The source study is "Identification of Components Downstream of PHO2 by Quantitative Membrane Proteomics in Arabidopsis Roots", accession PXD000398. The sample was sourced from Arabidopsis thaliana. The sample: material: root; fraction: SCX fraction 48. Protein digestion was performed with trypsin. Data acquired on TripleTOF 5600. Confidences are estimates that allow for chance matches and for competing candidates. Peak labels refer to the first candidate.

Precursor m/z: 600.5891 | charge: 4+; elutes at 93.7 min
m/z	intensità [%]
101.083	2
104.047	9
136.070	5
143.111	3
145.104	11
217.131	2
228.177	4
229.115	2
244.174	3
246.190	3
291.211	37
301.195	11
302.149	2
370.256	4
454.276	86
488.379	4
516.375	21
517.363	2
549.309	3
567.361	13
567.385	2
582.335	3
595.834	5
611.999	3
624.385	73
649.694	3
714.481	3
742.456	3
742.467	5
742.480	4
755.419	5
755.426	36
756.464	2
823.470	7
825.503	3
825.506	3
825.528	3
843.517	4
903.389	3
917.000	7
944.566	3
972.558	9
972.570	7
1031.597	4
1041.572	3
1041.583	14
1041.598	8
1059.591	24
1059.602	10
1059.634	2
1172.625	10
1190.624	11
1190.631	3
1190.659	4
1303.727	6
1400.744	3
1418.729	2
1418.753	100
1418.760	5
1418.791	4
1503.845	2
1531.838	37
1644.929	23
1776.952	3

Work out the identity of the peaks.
{"y1 +K[iTRAQ4plex]": 291.211, "y2 +Y": 454.276, "y3 +I": 567.361, "y4 +G": 624.385, "y5 +M": 755.426, "b1 +[iTRAQ4plex]-V": 244.174, "b2 +K[iTRAQ4plex]": 516.375, "b4 +PE": 742.467, "b5 +T": 843.517, "b6 +E": 972.558, "b7 +S": 1059.591, "b8 +M": 1190.631, "b9 +I": 1303.727, "b10 +D": 1418.753, "b11 +L": 1531.838, "b12 +L": 1644.929, "b14^2+ +MG": 917.000, "b5-H2O": 825.506, "b7-H2O": 1041.583, "b8-H2O": 1172.625, "b10-H2O": 1400.744, "a2": 488.379, "a6": 944.566, "a7": 1031.597, "int K[iTRAQ4plex]P": 370.256}

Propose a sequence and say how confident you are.
[iTRAQ4plex]-VK[iTRAQ4plex]PETESMIDLLMGIYK[iTRAQ4plex]
Est. probability: 99%

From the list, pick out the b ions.
b1, b2, b4, b5, b6, b7, b8, b9, b10, b11, b12 and b14.

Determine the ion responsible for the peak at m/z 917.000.
At m/z 917.000 the ion is b14^2+, which denotes the first 14 residues (VKPETESMIDLLMG), charge 2+.

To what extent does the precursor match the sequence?
By calculation the m/z is 600.5877, which means an error of +2.3 ppm.